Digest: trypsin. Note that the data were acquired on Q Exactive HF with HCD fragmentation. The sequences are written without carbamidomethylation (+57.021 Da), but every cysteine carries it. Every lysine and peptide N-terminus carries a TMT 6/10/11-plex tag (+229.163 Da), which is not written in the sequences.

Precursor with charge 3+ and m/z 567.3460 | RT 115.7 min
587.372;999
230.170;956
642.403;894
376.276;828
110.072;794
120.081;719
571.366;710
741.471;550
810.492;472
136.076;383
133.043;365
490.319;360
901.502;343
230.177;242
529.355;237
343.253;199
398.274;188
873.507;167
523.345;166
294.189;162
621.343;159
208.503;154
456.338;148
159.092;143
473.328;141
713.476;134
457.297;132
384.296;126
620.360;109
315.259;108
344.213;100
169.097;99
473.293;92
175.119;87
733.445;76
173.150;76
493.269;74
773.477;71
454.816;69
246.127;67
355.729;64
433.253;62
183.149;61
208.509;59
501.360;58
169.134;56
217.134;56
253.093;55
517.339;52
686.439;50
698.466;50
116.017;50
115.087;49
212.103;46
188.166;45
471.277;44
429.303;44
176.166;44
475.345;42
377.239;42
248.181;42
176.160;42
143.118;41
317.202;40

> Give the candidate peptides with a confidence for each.
LLDAVCLVPNK, probability 0.99

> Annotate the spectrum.
imm(C(cam)): 133.043
int PN: 212.103
cleaved tag: 230.170
y3^2: 294.189
a1: 315.259
b1: 343.253
y1: 376.276
b2: 456.338
y2-NH3: 473.293
y2: 490.319
b3: 571.366
y3: 587.372
b4: 642.403
y4: 686.439
a5: 713.476
b5: 741.471
a6: 873.507
b6: 901.502

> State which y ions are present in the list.
y1, y2, y3 and y4.

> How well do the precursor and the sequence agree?
The theoretical value, m/z 567.3442, yields a relative error of +3.2 ppm.

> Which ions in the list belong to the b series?
b1, b2, b3, b4, b5 and b6.